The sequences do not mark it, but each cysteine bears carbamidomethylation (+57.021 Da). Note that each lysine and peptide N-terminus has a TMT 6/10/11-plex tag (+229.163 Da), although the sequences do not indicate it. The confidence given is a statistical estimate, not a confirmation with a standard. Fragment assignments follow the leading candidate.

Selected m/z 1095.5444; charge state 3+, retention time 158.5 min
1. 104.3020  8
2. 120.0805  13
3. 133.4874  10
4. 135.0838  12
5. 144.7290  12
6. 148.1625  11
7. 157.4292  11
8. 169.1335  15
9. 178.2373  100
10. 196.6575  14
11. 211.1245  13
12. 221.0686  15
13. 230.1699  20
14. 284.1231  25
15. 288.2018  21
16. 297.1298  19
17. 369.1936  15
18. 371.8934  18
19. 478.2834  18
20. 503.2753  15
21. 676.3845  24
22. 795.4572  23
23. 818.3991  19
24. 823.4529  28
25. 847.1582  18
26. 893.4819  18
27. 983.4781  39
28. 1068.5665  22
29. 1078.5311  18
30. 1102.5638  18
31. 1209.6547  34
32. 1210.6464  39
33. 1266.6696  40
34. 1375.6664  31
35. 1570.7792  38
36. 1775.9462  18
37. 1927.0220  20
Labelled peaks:
288.2018: y2 +IR
818.3991: y7
478.2834: b2 +TF
676.3845: b4 +PT
823.4529: b5 +F
983.4781: b6 +C
1209.6547: b8 +LL
1266.6696: b9 +G
1570.7792: y14-CH4SO
795.4572: a5
284.1231: int(GPE)
120.0805: immonium F
230.1699: cleaved tag
Interpretation: TFPTFCLLGPEGTPVSWSLM(ox)DQTGEIR - high, 90%
Monoisotopic mass: 3283.6096 Da | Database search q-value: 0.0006

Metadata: Sample source (organism): Felis catus. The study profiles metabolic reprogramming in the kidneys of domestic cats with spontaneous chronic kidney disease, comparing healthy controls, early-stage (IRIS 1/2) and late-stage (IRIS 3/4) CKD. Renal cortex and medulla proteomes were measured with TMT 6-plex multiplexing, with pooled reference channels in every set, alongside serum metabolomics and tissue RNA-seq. Recorded for this sample: material: kidney cortex. Peptides were generated by digestion with trypsin. Spectra from Orbitrap Fusion Lumos.